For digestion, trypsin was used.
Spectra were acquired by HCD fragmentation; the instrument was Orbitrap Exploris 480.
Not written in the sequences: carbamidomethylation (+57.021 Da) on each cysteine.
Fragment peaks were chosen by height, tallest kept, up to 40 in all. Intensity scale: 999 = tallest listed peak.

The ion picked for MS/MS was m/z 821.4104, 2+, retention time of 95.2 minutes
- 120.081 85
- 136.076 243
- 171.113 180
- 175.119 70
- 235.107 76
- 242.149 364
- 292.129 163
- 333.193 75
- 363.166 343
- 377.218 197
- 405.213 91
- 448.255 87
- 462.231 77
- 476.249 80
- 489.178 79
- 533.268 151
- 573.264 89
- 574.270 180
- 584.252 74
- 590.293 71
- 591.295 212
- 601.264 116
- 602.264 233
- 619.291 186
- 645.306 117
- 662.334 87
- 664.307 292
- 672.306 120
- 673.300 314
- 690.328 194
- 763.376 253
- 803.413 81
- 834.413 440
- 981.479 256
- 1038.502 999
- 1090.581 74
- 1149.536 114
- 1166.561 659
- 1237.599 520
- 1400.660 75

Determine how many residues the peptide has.
Residues: 16.

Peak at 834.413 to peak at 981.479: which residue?
The spacing of 147.066 matches phenylalanine (F), whose residue mass is 147.068.

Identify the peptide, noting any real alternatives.
IGAYAQGFAVMAEASR
Probability correct: 99%

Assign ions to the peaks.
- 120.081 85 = Imm-F
- 136.076 243 = Imm-Y
- 171.113 180 = b2
- 175.119 70 = y1
- 235.107 76 = int AY
- 242.149 364 = b3
- 292.129 163 = int GAY
- 333.193 75 = none
- 363.166 343 = int YAQ
- 377.218 197 = a4
- 405.213 91 = b4
- 448.255 87 = a5
- 462.231 77 = y4
- 476.249 80 = b5
- 489.178 79 = none
- 533.268 151 = y5
- 573.264 89 = none
- 574.270 180 = none
- 584.252 74 = none
- 590.293 71 = none
- 591.295 212 = none
- 601.264 116 = none
- 602.264 233 = none
- 619.291 186 = none
- 645.306 117 = none
- 662.334 87 = none
- 664.307 292 = y6
- 672.306 120 = none
- 673.300 314 = none
- 690.328 194 = none
- 763.376 253 = y7
- 803.413 81 = none
- 834.413 440 = y8
- 981.479 256 = y9
- 1038.502 999 = y10
- 1090.581 74 = none
- 1149.536 114 = y11-NH3
- 1166.561 659 = y11
- 1237.599 520 = y12
- 1400.660 75 = y13

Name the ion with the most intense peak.
The signal at m/z 1038.502 corresponds to y10, namely the last 10 residues (GFAVMAEASR), charge 1+.

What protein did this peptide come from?
6-phosphogluconate dehydrogenase, decarboxylating (gnd, Q1MFH7, Rhizobium johnstonii), residues 340 to 355; the same sequence is also encoded elsewhere (other genes: 8).